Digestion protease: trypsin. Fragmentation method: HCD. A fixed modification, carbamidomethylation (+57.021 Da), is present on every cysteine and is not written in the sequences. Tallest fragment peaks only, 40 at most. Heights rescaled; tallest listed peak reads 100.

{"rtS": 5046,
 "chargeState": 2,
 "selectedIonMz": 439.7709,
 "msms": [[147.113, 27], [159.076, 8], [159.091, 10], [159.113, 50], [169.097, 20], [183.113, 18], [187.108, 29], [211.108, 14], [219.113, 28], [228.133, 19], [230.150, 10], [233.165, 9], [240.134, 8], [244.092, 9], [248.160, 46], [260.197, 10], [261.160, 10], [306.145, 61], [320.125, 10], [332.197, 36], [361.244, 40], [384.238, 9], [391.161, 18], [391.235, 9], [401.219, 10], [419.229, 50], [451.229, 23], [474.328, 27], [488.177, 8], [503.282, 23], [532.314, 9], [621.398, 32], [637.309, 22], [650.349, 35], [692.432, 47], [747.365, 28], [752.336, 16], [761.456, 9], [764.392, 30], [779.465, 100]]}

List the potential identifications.
VSAFLITK (99%)

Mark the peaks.
147.113: y1, 248.160: y2, 361.244: y3, 474.328: y4, 621.398: y5, 692.432: y6, 779.465: y7, 187.108: b2, 761.456: y7-18, 169.097: b2-18, 240.134: b3-18, 159.113: a2, 230.150: a3, 159.076: internal SA, 219.113: internal AF, 233.165: internal FL-28, 261.160: internal FL, 306.145: internal SAF, 332.197: internal AFL, 419.229: internal SAFL
Another precursor seems to contribute: GADWFER/2 at m/z 440.70, with 244.092: b3, 451.229: y3, 637.309: y4, 752.336: y5